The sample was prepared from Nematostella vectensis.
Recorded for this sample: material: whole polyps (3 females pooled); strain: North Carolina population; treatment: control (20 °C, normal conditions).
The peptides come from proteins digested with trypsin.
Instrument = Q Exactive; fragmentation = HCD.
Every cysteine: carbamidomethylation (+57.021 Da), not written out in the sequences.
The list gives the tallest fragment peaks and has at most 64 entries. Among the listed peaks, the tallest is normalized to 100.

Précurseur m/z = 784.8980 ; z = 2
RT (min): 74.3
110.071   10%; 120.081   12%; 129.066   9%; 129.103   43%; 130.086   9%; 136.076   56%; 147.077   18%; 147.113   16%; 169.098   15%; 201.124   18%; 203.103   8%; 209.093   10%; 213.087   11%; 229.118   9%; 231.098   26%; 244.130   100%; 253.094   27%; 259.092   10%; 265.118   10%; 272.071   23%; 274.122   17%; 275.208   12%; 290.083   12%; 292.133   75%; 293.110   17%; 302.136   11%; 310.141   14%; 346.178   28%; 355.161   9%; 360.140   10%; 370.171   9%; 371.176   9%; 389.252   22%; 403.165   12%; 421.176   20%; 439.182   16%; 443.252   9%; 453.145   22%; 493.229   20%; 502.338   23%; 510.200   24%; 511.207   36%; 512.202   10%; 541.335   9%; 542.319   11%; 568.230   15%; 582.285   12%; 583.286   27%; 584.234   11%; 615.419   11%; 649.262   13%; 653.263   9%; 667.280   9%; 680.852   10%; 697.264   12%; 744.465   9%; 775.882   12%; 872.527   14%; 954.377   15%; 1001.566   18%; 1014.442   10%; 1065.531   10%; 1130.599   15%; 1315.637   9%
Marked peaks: 147.113 (y1 +K), 275.208 (y2 +K), 389.252 (y3 +N), 502.338 (y4 +L), 615.419 (y5 +I), 744.465 (y6 +E), 872.527 (y7 +Q), 1001.566 (y8 +E), 1130.599 (y9 +E), 680.852 (y11++ +TE), 209.093 (b2 +[Gln->pyro-Glu]-QP), 310.141 (b3 +T), 439.182 (b4 +E), 568.230 (b5 +E), 697.264 (b6 +E), 954.377 (b8 +QE), 129.103 (y1-H2O), 130.086 (y1-NH3), 292.133 (b3-H2O), 293.110 (b3-NH3), 421.176 (b4-H2O), 775.882 (precursor-H2O++), 360.140 (internal TEE)
What it could be:
1. [Gln->pyro-Glu]-QPTEEEQEILNKK: 99%
Calculated monoisotopic mass: 1567.7730 Da
Error: +5.4 ppm
Bonds covered: 11 of 12
Protein: 40S ribosomal protein S8 (NEMVEDRAFT_v1g195152, A7T0C1)
Neutral mass: 1567.781 Da
Stretches of unproven order: Q1-P2